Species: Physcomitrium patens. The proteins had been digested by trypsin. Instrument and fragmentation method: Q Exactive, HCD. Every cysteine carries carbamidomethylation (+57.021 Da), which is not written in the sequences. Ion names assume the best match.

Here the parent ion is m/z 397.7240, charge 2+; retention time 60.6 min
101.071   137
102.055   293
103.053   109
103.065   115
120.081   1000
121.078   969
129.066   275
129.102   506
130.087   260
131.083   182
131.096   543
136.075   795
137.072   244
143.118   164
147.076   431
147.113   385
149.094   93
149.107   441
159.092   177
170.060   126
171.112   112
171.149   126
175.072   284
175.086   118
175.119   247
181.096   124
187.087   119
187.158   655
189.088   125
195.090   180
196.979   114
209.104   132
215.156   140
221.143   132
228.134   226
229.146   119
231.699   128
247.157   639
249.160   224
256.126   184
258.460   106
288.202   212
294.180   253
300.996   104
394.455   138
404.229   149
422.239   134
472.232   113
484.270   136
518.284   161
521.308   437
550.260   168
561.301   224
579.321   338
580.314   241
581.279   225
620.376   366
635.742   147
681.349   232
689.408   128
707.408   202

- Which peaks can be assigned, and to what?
  imm F 120.081, y1-H2O 129.102, y4 521.308, a2 147.076, y1 147.113, y5 620.376, b2 175.072, y1-NH3 130.087, y2 294.180, y6 707.408, b3-H2O 256.126, y3-H2O 404.229, imm Q 101.071, y3 422.239

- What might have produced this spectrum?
  - SSVVQFK | 99%

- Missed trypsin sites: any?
  It has none.

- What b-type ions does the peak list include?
  b2.

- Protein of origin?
  Tubby C-terminal domain-containing protein (LOC112290010, A9T2I3), residues 155 to 161.

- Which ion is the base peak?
  m/z 120.081 = imm F; the immonium ion of phenylalanine.